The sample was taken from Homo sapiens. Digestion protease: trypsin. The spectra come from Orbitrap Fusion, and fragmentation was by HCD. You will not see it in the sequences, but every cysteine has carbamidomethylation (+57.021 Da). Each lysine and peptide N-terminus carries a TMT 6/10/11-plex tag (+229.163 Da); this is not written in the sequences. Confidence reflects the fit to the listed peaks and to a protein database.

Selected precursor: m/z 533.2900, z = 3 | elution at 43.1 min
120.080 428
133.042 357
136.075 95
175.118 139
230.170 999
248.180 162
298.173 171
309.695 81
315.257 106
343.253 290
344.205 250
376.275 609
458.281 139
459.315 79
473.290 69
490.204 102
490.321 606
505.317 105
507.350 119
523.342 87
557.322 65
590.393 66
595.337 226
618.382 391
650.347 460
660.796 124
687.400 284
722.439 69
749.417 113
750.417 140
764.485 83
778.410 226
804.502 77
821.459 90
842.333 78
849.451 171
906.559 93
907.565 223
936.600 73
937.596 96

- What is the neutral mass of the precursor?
  Applying (m/z − 1.00728) × 3 yields 1596.848 Da.

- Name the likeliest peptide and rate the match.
  1) LFQCAVCNK (confidence 0.99)

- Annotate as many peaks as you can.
  y1+ at 376.275 | y3+ at 650.347 | y4+ at 749.417 | b1+ at 343.253 | b2+ at 490.321 | b3+ at 618.382 | b4+ at 778.410 | b5+ at 849.451 | y2-NH3+ at 473.290 | a1+ at 315.257 | a4+ at 750.417 | imm. F at 120.080 | imm. C(cam) at 133.042 | whole tag at 230.170